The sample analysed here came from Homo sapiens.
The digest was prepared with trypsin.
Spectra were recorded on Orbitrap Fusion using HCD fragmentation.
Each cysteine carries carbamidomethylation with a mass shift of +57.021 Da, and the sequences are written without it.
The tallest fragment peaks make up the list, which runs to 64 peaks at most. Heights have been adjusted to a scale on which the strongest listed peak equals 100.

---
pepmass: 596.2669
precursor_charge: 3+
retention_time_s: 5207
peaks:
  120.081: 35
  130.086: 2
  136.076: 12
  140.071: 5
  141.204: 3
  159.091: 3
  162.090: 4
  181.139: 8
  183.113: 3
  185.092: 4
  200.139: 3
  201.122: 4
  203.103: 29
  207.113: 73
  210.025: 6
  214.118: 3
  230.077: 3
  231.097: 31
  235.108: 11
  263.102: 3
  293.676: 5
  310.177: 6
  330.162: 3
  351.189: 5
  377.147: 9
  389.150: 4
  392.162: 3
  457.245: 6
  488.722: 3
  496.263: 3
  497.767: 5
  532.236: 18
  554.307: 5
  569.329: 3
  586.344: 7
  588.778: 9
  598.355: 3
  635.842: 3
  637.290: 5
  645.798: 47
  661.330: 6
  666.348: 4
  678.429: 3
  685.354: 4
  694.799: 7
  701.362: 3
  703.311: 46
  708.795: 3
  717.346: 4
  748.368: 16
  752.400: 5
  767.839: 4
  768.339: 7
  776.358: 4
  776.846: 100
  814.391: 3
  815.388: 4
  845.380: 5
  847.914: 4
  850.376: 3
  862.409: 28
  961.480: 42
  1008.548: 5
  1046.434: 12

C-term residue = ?
R (arginine).

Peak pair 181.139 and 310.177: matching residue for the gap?
The observed gap, 129.038, agrees with the residue mass of glutamate (E), 129.043.

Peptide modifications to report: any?
Yes, record a heavy SILAC label on R12 and a heavy SILAC label on R14.

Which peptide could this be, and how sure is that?
SFFDNISCDDNR[Label:13C(6)]ER[Label:13C(6)] (0.99)

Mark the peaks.
y1 181.139; y2 310.177; y4 586.344; y4 2+ 293.676; y5 2+ 351.189; y7 2+ 488.722; y8 2+ 532.236; y9 2+ 588.778; y10 2+ 645.798; y11 2+ 703.311; y12 2+ 776.846; y13 2+ 850.376; b2 235.108; y8-NH3 1046.434; y10-NH3 2+ 637.290; y11-NH3 2+ 694.799; y12-H2O 2+ 767.839; y12-NH3 2+ 768.339; a2 207.113; internal-IS-H2O 183.113; internal-IS 201.122; internal-DN 230.077; internal-FD 263.102; internal-FDN 377.147; imm F 120.081